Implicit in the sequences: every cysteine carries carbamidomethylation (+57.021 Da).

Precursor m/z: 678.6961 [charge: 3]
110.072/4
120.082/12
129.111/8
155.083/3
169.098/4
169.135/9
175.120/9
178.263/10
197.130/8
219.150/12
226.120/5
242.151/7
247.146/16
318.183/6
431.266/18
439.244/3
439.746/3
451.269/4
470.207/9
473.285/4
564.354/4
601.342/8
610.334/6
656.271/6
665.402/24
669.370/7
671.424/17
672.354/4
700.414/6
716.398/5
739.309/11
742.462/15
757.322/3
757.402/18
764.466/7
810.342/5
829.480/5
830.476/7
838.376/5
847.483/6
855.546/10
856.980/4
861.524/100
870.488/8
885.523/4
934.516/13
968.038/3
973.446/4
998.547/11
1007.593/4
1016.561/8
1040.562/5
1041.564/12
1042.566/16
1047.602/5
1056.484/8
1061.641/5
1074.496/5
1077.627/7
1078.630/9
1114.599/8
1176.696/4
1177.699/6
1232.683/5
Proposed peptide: VFAPAWDGETVPVTLLYR
Match confidence: 0.99
Modified residues: none | Formula: C97H144N22O26 | Monoisotopic mass: 2033.0622 Da | Precursor error: +2.1 ppm | Cleavages seen: 11 of 17 | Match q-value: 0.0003 | Organism: Rhizobium etli
Fragment assignments: 120.082 (imm(F)) | 169.098 (internal AP) | 169.135 (internal VP-CO) | 175.120 (y1+) | 197.130 (internal VP) | 219.150 (a2+) | 247.146 (b2+) | 318.183 (b3+) | 431.266 (y7++) | 451.269 (y3+) | 470.207 (internal PAWD) | 564.354 (y4+) | 656.271 (internal PAWDGE) | 665.402 (y5+) | 672.354 (b6+) | 764.466 (y6+) | 861.524 (y7+) | 973.446 (b9+) | 1056.484 (b10-H2O+) | 1061.641 (y9+) | 1074.496 (b10+)

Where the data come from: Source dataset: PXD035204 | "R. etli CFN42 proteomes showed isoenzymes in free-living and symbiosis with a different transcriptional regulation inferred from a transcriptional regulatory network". Sampled organism(s): Rhizobium etli CFN 42. Experimental condition: strain: CFN42; material: bacteroids from root nodules; setting: symbiosis with Phaseolus vulgaris; time: 18 days post-inoculation. Protein cleavage by trypsin. Fragment spectra were generated by HCD and measured on LTQ.